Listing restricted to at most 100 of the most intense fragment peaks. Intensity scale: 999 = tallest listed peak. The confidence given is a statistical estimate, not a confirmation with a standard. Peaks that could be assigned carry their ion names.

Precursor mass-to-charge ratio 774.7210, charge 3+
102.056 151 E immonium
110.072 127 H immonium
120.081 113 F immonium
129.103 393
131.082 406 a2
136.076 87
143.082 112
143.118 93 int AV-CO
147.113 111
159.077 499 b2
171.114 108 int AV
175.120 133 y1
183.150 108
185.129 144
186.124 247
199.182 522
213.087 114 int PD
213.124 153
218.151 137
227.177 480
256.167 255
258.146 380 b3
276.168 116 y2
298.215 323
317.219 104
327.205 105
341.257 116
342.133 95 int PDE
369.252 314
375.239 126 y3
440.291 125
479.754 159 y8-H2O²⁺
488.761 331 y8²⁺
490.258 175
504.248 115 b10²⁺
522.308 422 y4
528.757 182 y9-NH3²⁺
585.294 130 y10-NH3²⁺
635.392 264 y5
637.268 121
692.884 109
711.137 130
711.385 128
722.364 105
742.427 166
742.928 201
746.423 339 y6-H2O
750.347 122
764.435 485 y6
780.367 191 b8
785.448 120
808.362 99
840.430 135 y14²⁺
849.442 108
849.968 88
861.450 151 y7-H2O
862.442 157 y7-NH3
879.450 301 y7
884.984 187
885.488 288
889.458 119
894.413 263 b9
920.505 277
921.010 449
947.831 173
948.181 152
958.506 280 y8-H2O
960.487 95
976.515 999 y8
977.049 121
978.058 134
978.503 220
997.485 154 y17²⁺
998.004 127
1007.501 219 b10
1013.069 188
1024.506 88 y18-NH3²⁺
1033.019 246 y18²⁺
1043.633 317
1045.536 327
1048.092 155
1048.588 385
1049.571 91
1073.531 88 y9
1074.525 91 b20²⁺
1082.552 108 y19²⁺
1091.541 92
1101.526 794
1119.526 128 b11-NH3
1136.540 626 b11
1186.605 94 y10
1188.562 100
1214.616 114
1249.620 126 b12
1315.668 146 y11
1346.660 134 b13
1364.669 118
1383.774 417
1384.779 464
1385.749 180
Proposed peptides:
#1 SAVANAEHNLELN(-nh3)PDELFVTR | 0.90
PTMs: ammonia loss on N13
Chemical formula: C101H156N28O35
Mass error: +5.3 ppm
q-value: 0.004
Source protein: Large ribosomal subunit protein uL22 (rplV, A0A8S0XAN2)
Position in protein: 53-73
Taxon: Acididesulfobacillus acetoxydans
Neutral mass: 2321.141 Da
Order not fixed by the main ion series: S1-A2, N5-E7

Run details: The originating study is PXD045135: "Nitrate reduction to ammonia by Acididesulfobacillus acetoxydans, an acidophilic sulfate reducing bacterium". The specimen is from Acididesulfobacillus acetoxydans. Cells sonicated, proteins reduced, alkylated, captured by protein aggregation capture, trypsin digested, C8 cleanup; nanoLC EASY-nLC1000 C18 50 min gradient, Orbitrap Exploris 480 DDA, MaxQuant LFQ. Conditions of this sample: strain: DSM 29876; material: cells; medium: anoxic basal medium with glycerol and yeast extract; time: mid-exponential phase; treatment: sulfate as electron acceptor (20 mM sulfate). Protein digestion was performed with trypsin. Instrument = Orbitrap Exploris 480; fragmentation = HCD.